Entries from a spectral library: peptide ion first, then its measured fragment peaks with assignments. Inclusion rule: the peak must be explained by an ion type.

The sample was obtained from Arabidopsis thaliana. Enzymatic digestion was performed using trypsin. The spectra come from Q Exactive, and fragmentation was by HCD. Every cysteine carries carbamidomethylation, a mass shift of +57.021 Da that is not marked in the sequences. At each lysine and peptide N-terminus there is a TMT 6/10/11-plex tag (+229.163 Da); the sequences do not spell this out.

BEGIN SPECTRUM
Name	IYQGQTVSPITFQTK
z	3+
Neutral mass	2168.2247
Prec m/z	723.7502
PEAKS
120.080; 12 imm(F) / 183.149; 37 internal PI-CO / 185.091; 14 internal SP / 211.144; 18 internal PI / 230.170; 57 cleaved tag / 294.182; 20 internal PIT-H2O / 312.191; 20 internal PIT / 343.252; 22 b1 / 376.275; 63 y1 / 477.323; 100 y2 /
506.317; 35 b2 / 587.376; 9 y3-H2O / 588.354; 16 y3-NH3 / 605.382; 68 y3 / 634.376; 52 b3 / 691.396; 32 b4 / 752.450; 65 y4 / 791.459; 15 a5 / 819.455; 68 b5 / 835.485; 9 y5-H2O /
836.467; 10 y5-NH3 / 853.497; 88 y5 / 892.509; 11 a6 / 902.493; 48 b6-H2O / 920.501; 69 b6 / 966.583; 14 y6 / 1001.560; 16 b7-H2O / 1002.549; 9 b7-NH3 / 1019.570; 47 b7 / 1063.633; 60 y7 /
1088.590; 26 b8-H2O / 1106.603; 65 b8 / 1150.661; 30 y8
END SPECTRUM
Estimated probability: 99%

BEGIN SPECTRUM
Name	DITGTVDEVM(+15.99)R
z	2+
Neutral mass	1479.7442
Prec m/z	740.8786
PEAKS
175.119; 6 y1 / 230.170; 6 cleaved tag / 345.196; 9 b1 / 357.225; 3 y3-CH4SO / 430.285; 2 a2 / 458.281; 3 b2 / 486.267; 9 y4-CH4SO / 550.266; 2 y4 / 559.326; 3 b3 / 616.348; 2 b4 /
699.391; 1 b5-H2O / 708.880; 100 precursor-CH4SO 2+ / 717.399; 4 b5 / 731.870; 2 precursor-H2O 2+ / 732.369; 2 precursor-NH3 2+ / 816.469; 3 b6 / 858.427; 3 y8-CH4SO / 931.493; 13 b7 / 959.478; 5 y9-CH4SO / 1032.544; 2 a8 /
1060.534; 8 b8 / 1072.564; 6 y10-CH4SO / 1131.608; 5 a9 / 1159.603; 3 b9 / 1242.635; 2 b10-CH4SO
END SPECTRUM
Estimated probability: 99%

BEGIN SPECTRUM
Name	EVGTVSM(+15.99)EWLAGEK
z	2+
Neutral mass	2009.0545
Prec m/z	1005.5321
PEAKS
159.091; 1 imm(W) / 230.170; 18 cleaved tag / 331.217; 6 a1 / 359.212; 17 b1 / 376.275; 12 y1 / 430.286; 7 a2 / 458.280; 10 b2 / 505.317; 3 y2 / 515.300; 5 b3 / 562.339; 16 y3 /
588.357; 3 a4 / 598.341; 1 b4-H2O / 616.349; 10 b4 / 633.376; 14 y4 / 687.418; 4 a5 / 697.409; 2 b5-H2O / 715.416; 11 b5 / 746.461; 8 y5 / 802.448; 5 b6 / 885.486; 3 b7-CH4SO /
932.537; 7 y6 / 949.484; 1 b7 / 973.536; 100 precursor-CH4SO 2+ / 996.521; 3 precursor-H2O 2+ / 1014.530; 7 b8-CH4SO / 1061.580; 4 y7 / 1078.522; 3 b8 / 1144.618; 4 y8-CH4SO / 1231.653; 7 y9-CH4SO / 1264.607; 2 b9 /
1295.656; 2 y9 / 1313.694; 4 b10-CH4SO / 1330.717; 2 y10-CH4SO / 1488.787; 3 y12-CH4SO / 1587.846; 2 y13-CH4SO
END SPECTRUM
Estimated probability: 99%